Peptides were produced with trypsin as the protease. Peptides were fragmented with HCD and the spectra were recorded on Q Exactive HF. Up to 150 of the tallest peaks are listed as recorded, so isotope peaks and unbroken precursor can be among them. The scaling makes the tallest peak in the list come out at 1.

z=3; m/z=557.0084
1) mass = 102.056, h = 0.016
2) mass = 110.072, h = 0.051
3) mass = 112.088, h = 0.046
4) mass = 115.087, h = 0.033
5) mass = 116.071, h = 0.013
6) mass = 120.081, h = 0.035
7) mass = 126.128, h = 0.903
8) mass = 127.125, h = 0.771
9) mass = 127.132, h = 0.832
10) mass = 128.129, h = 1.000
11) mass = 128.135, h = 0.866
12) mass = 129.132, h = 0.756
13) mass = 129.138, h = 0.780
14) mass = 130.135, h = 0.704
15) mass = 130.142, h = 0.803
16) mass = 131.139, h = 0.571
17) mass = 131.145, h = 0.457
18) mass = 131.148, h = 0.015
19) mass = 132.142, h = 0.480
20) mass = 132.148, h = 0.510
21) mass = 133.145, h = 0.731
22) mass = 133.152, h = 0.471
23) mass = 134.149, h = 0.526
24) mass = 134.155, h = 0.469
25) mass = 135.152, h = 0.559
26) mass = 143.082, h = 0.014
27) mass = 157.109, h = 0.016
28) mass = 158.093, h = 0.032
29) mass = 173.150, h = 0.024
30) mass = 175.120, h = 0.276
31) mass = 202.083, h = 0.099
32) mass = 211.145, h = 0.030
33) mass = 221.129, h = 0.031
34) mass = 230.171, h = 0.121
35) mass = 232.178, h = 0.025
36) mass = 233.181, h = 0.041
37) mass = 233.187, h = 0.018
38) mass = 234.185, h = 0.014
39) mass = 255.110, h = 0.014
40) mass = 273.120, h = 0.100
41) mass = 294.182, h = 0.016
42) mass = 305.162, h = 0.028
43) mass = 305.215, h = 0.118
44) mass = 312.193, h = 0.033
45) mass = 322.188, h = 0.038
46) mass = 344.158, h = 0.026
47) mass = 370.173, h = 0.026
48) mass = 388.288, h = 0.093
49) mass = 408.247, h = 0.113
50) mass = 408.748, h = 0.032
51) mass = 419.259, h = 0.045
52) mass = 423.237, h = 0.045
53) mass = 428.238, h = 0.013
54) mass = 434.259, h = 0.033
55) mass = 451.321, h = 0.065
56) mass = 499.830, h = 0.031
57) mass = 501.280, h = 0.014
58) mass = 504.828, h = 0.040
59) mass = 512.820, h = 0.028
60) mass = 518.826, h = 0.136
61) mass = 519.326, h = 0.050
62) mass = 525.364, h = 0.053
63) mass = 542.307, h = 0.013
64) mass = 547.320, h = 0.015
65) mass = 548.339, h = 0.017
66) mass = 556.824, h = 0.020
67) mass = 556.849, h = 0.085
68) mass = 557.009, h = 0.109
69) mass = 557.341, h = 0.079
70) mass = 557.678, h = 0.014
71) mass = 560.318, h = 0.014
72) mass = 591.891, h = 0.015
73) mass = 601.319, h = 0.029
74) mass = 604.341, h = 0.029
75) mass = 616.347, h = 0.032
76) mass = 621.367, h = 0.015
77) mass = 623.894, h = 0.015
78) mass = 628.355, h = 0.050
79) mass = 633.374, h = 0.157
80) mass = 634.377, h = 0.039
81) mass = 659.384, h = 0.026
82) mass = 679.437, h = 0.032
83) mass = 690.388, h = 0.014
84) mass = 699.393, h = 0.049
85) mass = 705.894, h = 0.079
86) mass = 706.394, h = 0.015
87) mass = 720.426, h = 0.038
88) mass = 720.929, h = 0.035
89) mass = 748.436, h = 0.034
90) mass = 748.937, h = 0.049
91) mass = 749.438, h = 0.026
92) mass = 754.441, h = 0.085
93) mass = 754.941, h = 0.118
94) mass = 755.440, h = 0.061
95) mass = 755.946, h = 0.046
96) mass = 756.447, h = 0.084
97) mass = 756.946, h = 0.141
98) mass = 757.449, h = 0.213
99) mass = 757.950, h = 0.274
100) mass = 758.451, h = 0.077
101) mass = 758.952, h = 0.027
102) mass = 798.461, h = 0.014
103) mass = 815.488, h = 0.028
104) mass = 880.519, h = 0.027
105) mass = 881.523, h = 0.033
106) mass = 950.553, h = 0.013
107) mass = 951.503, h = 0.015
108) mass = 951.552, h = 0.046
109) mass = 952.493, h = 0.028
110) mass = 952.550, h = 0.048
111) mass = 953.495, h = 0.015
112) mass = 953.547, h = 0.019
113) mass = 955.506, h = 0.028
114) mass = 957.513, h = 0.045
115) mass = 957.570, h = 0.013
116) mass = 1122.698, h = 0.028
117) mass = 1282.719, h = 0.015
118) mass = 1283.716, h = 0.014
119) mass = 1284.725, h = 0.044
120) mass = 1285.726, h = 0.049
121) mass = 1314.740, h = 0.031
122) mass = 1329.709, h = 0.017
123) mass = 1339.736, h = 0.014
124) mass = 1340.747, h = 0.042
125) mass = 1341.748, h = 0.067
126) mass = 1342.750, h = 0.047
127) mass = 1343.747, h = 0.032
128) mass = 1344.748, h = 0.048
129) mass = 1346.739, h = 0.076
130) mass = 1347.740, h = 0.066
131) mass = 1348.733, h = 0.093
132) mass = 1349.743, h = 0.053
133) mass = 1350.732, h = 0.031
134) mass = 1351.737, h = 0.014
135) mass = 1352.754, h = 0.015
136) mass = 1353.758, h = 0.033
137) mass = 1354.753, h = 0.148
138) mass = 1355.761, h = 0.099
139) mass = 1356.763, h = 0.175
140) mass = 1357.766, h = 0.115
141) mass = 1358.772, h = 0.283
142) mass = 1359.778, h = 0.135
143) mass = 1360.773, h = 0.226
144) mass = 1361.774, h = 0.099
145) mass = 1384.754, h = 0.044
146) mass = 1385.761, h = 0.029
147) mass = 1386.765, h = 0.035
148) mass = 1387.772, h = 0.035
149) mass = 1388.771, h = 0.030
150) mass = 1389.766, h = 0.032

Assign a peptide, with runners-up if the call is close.
(+304.21)-NQGK(+304.21)PLTFR
Posterior probability: 99%

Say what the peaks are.
128.13 -> reporter ion, 126.13 -> reporter ion, 128.14 -> reporter ion, 127.13 -> reporter ion, 130.14 -> reporter ion, 129.14 -> reporter ion, 127.13 -> reporter ion, 129.13 -> reporter ion, 133.15 -> reporter ion, 130.14 -> reporter ion, 131.14 -> reporter ion, 135.15 -> reporter ion, 134.15 -> reporter ion, 132.15 -> reporter ion, 132.14 -> reporter ion, 133.15 -> reporter ion, 134.16 -> reporter ion, 131.15 -> reporter ion, 175.12 -> y1+, 633.37 -> y5+, 518.83 -> b4++, 305.22 -> intact tag, 557.01 -> precursor+++, 557.34 -> precursor+++ isotope, 519.33 -> b4++ isotope, 112.09 -> imm R-NH3, 423.24 -> y3+, 419.26 -> b1+, 634.38 -> y5+ isotope, 322.19 -> y2+, 120.08 -> imm F, 158.09 -> y1-NH3+, 616.35 -> y5-NH3+, 604.34 -> b3+, 1122.70 -> y7+, 305.16 -> y2-NH3+, 157.11 -> y1-H2O+, 131.15 -> reporter ion, 623.89 -> b6++, 547.32 -> b2+, 557.68 -> precursor+++ 2nd isotope

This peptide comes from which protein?
Methylmalonic aciduria type A homolog, mitochondrial (Mmaa, Q8C7H1), residues 134 to 142.

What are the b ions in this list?
b1, b2, b3, b4 and b6.